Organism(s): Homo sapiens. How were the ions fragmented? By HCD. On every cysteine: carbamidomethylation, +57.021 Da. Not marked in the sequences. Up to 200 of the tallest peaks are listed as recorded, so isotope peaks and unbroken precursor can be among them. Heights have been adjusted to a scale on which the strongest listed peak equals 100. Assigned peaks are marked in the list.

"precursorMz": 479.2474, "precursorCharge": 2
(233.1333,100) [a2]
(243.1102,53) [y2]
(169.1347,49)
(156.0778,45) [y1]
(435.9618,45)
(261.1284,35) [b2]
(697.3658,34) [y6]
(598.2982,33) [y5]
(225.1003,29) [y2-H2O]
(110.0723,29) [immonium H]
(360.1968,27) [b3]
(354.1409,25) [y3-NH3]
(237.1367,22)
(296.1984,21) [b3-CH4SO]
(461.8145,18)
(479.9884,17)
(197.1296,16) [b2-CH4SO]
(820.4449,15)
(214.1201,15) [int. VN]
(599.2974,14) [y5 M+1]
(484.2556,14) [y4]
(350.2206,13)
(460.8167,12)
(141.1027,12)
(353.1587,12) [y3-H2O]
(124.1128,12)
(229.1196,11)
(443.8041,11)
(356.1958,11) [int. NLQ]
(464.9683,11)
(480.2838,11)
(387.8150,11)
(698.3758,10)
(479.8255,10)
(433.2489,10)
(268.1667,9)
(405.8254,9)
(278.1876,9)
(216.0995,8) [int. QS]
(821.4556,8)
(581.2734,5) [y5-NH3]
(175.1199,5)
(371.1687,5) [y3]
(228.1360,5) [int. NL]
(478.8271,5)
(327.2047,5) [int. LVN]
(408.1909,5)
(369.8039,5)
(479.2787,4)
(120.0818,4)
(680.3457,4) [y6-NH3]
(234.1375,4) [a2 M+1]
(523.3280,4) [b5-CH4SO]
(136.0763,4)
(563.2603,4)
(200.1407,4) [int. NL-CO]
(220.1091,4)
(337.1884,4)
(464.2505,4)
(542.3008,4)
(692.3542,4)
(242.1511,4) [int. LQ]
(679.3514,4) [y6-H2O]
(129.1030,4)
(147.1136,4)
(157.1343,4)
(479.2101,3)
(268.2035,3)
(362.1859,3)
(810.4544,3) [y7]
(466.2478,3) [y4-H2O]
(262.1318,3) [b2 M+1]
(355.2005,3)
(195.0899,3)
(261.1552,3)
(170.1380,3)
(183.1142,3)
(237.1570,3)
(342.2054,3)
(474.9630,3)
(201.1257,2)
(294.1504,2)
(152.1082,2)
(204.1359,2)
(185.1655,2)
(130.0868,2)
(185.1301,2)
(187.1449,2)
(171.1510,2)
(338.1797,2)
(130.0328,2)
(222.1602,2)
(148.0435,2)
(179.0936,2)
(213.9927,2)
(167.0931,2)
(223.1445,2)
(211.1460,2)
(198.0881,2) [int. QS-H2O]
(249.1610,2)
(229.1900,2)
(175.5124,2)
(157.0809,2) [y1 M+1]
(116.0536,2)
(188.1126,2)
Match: M[+15.9949]LVNLQSH - 99%
Modifications: oxidation on M1
Chemical formula: C40H68N12O13S
Calculated monoisotopic mass: 956.4750 Da
Precursor mass error: +5.5 ppm
Taxon: Homo sapiens
Neutral mass: 956.480 Da
Residues whose order the peaks leave open: none